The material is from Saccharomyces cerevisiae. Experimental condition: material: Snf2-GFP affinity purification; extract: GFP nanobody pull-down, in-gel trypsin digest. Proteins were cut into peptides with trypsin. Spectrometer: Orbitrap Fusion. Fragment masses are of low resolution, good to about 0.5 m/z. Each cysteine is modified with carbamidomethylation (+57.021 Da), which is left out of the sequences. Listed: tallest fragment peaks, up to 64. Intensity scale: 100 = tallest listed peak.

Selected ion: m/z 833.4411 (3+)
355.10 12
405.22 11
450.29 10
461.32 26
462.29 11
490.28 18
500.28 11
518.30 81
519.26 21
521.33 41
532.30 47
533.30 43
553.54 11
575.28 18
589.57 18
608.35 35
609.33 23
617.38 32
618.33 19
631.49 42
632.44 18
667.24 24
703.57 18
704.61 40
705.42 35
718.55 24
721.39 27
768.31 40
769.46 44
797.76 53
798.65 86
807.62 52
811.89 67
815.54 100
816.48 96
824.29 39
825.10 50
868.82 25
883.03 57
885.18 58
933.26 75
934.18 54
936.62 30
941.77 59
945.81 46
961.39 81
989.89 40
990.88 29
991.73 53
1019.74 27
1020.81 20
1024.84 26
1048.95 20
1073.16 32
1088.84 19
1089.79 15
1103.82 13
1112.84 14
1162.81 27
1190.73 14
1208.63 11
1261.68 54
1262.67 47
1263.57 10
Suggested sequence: GEHISAIVPGQSISGTLELSAQFR at M+1 - almost certain
Mods: none
Elemental formula: C109H177N31O36
Calculated monoisotopic mass: 2496.2973 Da
Explained intensity: 22%
Cleavages seen: 12 of 23
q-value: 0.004
Source protein: SWI/SNF global transcription activator complex subunit SWP82 (SWP82, P43554)
Location: 296-319
Taxon: Saccharomyces cerevisiae
Neutral mass: 2497.301 Da (M+1 peak)
Residues whose order the peaks leave open: G1-I7, Q11-I13, S14-T16, F23-R24
Ion assignments: [(355.10, "b7 2+"), (450.29, "y3"), (521.33, "y4"), (608.35, "y5"), (721.39, "y6"), (768.31, "b16 2+"), (797.76, "y15 2+"), (807.62, "b8"), (824.29, "b17 2+"), (945.81, "b19 2+"), (961.39, "b10"), (1024.84, "b21 2+"), (1088.84, "b22 2+"), (1190.73, "y11-H2O"), (1208.63, "y11")]